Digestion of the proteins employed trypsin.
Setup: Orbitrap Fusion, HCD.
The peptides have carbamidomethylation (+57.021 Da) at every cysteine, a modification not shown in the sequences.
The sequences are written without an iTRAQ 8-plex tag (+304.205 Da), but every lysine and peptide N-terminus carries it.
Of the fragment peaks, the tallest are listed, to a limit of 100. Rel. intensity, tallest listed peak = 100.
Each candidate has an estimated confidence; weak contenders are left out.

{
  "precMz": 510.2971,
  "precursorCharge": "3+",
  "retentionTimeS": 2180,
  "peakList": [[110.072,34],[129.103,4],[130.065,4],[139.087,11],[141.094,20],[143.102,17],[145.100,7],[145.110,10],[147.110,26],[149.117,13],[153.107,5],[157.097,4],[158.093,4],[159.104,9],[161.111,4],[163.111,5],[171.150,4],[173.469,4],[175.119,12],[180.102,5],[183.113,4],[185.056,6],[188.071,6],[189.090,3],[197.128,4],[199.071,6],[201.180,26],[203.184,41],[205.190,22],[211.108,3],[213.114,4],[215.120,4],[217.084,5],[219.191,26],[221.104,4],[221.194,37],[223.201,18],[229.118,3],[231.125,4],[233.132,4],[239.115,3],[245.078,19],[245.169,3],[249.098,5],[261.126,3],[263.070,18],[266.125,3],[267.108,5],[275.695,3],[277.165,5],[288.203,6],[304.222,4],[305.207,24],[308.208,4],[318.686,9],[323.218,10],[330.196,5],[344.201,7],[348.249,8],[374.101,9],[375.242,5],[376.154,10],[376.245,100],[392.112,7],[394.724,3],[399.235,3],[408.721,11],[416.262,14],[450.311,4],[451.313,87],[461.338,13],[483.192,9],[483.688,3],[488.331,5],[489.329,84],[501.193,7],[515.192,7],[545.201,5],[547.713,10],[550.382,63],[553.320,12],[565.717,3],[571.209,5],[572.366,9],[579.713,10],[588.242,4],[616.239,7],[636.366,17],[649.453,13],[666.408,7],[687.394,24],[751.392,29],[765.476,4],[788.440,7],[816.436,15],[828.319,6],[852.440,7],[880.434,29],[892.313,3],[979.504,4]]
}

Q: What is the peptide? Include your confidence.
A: ALM(ox)DEVVK (0.99)

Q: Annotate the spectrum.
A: y2++ at 275.70; a1+ at 348.25; internal-M(ox)DE-H2O at 374.10; internal-LM(ox)D at 376.15; b1+ at 376.25; internal-M(ox)DE at 392.11; y1+ at 451.31; a2+ at 461.34; b2+ at 489.33; y2+ at 550.38; b3-CH4SO+ at 572.37; b3+ at 636.37; y3+ at 649.45; b4-CH4SO+ at 687.39; b4+ at 751.39; b5-CH4SO+ at 816.44; a5+ at 852.44; b5+ at 880.43; b6+ at 979.50

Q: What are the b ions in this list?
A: b1, b2, b3, b4, b5 and b6.